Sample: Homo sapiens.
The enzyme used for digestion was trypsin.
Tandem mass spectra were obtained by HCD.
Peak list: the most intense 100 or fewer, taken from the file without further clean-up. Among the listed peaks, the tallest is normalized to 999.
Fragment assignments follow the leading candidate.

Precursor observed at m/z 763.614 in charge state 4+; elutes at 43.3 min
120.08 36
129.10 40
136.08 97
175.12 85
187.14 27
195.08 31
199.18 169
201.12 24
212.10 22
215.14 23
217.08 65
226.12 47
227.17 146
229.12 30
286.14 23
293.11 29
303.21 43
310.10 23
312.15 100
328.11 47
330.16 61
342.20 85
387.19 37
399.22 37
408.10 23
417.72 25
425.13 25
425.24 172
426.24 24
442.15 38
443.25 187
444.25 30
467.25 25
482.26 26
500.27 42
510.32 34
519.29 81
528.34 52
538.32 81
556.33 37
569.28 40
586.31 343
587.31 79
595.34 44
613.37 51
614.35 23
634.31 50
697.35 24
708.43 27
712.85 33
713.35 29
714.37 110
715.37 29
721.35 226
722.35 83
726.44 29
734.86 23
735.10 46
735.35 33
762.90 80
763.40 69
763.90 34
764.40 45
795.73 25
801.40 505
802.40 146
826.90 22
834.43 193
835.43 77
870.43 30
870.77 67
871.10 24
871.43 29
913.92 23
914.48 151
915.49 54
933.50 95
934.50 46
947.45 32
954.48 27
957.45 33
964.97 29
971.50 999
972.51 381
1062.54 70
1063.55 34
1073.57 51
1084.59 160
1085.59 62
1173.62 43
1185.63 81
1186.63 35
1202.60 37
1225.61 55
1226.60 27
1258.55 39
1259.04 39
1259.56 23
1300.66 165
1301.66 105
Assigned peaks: y1 (175.12) | y2 (303.21) | y4 (519.29) | y5 (634.31) | y6 (721.35) | y7 (834.43) | y7²⁺ (417.72) | y8 (933.50) | y8²⁺ (467.25) | y9 (1062.54) | y10 (1225.61) | y13²⁺ (712.85) | y15²⁺ (826.90) | y23³⁺ (870.43) | b2 (212.10) | b4 (442.15) | b2-NH3 (195.08) | b3-NH3 (310.10) | b4-NH3 (425.13) | int DLG (286.14) | int PDD (328.11) | int EVL (342.20) | F immonium (120.08) | Y immonium (136.08) | y13²⁺ 13C (713.35) | y6 13C (722.35) | y7 13C (835.43) | y23³⁺ 13C (870.77) | y23³⁺ 13C2 (871.10) | y23³⁺ 13C3 (871.43) | y8 13C (934.50) | y9 13C (1063.55) | y10 13C (1226.60)
Likeliest peptide: NPDDPQAQEKFQDLGAAYEVLSDSEKR isolated at M+1
Match confidence: 0.85
Other candidates: other (0.15)
Chemical formula: C130H200N36O49 | Bond coverage: 13 of 26 | Organism: Homo sapiens | Residues the ladder does not order: N1-P2, P5-Q12, D13-L14, G15-A17, S24-E25